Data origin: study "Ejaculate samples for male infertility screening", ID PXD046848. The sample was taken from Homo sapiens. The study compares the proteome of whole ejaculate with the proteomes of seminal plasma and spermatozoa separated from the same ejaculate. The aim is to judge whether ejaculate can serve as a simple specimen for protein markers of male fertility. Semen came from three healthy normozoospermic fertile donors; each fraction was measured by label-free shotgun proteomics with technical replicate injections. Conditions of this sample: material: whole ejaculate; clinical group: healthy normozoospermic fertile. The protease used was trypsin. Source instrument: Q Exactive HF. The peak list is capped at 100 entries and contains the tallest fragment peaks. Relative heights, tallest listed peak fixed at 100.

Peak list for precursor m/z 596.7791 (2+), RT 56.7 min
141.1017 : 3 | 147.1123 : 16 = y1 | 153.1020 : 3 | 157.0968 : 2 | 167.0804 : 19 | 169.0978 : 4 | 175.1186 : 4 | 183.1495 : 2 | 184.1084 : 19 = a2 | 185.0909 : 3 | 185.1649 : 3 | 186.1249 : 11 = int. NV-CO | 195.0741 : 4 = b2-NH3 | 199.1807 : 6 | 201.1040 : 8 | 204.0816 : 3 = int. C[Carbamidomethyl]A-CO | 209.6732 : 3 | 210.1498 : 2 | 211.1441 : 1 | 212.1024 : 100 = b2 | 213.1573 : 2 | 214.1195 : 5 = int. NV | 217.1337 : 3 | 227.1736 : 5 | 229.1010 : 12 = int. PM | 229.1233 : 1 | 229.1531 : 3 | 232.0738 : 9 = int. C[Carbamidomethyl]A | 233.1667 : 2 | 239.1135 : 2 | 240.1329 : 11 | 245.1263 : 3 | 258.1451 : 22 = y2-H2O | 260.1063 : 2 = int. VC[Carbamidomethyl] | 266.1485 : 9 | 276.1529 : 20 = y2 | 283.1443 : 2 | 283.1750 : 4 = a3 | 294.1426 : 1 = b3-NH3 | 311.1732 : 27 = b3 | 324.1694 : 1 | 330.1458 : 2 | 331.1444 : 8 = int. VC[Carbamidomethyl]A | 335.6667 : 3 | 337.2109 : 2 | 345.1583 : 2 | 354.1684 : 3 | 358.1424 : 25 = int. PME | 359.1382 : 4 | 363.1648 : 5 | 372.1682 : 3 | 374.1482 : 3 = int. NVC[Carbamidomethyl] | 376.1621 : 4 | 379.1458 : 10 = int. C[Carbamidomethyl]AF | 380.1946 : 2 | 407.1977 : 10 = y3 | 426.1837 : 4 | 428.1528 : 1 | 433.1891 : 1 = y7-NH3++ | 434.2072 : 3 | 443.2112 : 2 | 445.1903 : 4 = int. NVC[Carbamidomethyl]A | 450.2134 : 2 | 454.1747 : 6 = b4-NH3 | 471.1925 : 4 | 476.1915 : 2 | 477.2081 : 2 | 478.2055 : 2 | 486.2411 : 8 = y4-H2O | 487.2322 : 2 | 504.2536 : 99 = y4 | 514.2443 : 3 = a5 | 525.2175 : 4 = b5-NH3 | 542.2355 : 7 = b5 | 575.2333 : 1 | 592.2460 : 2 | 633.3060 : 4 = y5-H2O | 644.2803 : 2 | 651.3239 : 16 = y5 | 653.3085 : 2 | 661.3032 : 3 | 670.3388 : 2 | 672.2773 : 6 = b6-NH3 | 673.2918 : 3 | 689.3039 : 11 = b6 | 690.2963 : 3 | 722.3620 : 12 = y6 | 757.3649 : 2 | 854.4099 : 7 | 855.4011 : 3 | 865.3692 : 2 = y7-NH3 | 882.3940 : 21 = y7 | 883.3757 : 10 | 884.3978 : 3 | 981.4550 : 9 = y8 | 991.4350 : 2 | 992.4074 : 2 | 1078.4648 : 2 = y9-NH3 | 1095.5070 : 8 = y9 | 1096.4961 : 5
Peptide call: PNVC[Carbamidomethyl]AFPMEK [0.99]
Modifications: carbamidomethylation on C4 | Elemental formula: C52H81N13O15S2 | Calculated mass: 1191.5417 Da | Error: +1.7 ppm | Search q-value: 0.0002 | Precursor neutral mass: 1191.544 Da | Order not fixed by the main ion series: none